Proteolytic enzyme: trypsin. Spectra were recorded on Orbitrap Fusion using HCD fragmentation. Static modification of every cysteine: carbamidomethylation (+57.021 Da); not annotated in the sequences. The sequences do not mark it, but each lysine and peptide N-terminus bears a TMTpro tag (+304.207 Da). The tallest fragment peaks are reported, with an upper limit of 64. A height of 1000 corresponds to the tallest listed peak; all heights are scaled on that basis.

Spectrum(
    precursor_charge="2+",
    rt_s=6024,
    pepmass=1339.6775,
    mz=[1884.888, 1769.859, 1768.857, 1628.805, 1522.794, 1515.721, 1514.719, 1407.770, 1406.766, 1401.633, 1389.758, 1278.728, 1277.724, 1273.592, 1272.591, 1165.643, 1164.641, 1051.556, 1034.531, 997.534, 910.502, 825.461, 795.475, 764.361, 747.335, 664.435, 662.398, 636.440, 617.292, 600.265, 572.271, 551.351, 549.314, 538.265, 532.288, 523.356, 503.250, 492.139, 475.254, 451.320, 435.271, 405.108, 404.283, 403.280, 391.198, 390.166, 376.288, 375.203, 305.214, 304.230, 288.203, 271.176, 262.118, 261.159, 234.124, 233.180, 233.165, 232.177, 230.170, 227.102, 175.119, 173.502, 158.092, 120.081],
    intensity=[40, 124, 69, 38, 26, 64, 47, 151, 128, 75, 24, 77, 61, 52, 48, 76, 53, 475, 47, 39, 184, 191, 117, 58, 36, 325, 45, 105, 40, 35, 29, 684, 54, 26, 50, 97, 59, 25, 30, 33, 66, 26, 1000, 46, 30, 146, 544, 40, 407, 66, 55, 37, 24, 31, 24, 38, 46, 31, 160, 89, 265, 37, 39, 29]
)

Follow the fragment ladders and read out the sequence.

The 2+ precursor at m/z 1339.6775 corresponds to a neutral mass of 2677.340 Da.

In the y series, reading runs from the C-terminus and begins at water plus a proton (19.018):
y1 175.119: +156.101 = R
y2 288.203: +113.084 = L/I
y3 435.271: +147.068 = F
y4 549.314: +114.043 = N
y5 662.398: +113.084 = L/I
y6 825.461: +163.063 = Y
y8 1051.556: +226.095 = a gap (could be E + P, in either order)
y9 1164.641: +113.085 = L/I
y10 1277.724: +113.083 = L/I
y11 1406.766: +129.042 = E
y? 1768.857: +362.091 = an unread stretch
Going from the last y ion to the whole peptide (MH+): 909.49 = an unread stretch

The b series goes from the N-terminus, and its starting value is a proton (1.007):
b1 404.283: +403.276 = V with the terminal +304.21
b2 551.351: +147.068 = F
b3 664.435: +113.084 = L/I
b4 795.475: +131.040 = M
b5 910.502: +115.027 = D
b6 997.534: +87.032 = S
b8 1272.591: +275.057 = a gap (could be C(+57.02) + D, in either order)
b9 1401.633: +129.042 = E
b10 1514.719: +113.086 = L/I

These singly charged ions give only part of the sequence: VFLMDS<275.057>ELL<226.095>YLNFLR. Each L may be isoleucine.

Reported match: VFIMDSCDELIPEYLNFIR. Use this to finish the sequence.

- C[+57.0215]D: calculated 275.058, observed 275.057
- PE: calculated 226.095, observed 226.095
Whole peptide: calculated 2677.346 Da, measured 2677.340.

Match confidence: confident
Matched peaks:
- 120.081: imm F
- 158.092: y1-NH3+
- 175.119: y1+
- 227.102: internal PE
- 233.165: internal FI-CO
- 234.124: internal NF-CO
- 261.159: internal FI
- 262.118: internal NF
- 271.176: y2-NH3+
- 288.203: y2+
- 305.214: tag ion
- 375.203: internal LNF
- 376.288: a1+
- 390.166: internal PEY
- 391.198: internal YLN
- 404.283: b1+
- 405.108: internal CDE
- 435.271: y3+
- 492.139: internal SCDE
- 503.250: internal IPEY
- 523.356: a2+
- 532.288: y4-NH3+
- 538.265: internal YLNF
- 549.314: y4+
- 551.351: b2+
- 617.292: internal PEYLN
- 636.440: a3+
- 662.398: y5+
- 664.435: b3+
- 764.361: internal PEYLNF
- 795.475: b4+
- 825.461: y6+
- 910.502: b5+
- 997.534: b6+
- 1034.531: y8-NH3+
- 1051.556: y8+
- 1164.641: y9+
- 1165.643: y9+ iso1
- 1272.591: b8+
- 1273.592: b8+ iso1
- 1277.724: y10+
- 1278.728: y10+ iso1
- 1401.633: b9+
- 1406.766: y11+
- 1407.770: y11+ iso1
- 1514.719: b10+
- 1515.721: b10+ iso1
- 1768.857: y14+
- 1769.859: y14+ iso1